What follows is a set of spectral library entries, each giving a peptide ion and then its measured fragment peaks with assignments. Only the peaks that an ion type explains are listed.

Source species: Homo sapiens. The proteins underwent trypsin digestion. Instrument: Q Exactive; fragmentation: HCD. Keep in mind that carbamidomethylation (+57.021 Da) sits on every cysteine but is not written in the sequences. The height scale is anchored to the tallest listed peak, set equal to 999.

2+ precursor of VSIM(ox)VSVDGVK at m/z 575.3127
84.082/164[imm(K-NH3)] 86.097/999[imm(L/I)] 129.103/180[y1-H2O] 130.087/81[y1-NH3] 147.113/160[y1] 159.113/130[a2]
169.098/31[b2-H2O] 173.129/214[int. SI-CO] 183.113/32[int. SI-H2O] 187.108/128[b2] 201.124/56[int. SI] 219.117/80[int. M(ox)V-CO]
247.111/56[int. M(ox)V] 261.127/65[int. IM(ox)] 272.124/27[int. VDG] 282.181/76[b3-H2O] 300.193/25[b3] 303.203/169[y3]
330.147/22[int. SIM(ox)-H2O] 348.158/46[int. SIM(ox)] 359.156/26[int. SVDG] 393.722/45[y8-CH4SO++] 418.232/65[y4] 425.720/21[y8++]
447.227/35[b4] 450.264/37[y9-CH4SO++] 482.262/12[y9++] 482.763/12[y9++ M+1] 517.297/37[y5] 604.331/205[y6]
703.399/215[y7] 786.437/138[y8-CH4SO] 850.435/128[y8] 899.517/27[y9-CH4SO] 1050.549/13[y10]
Certainty: near certain, 99%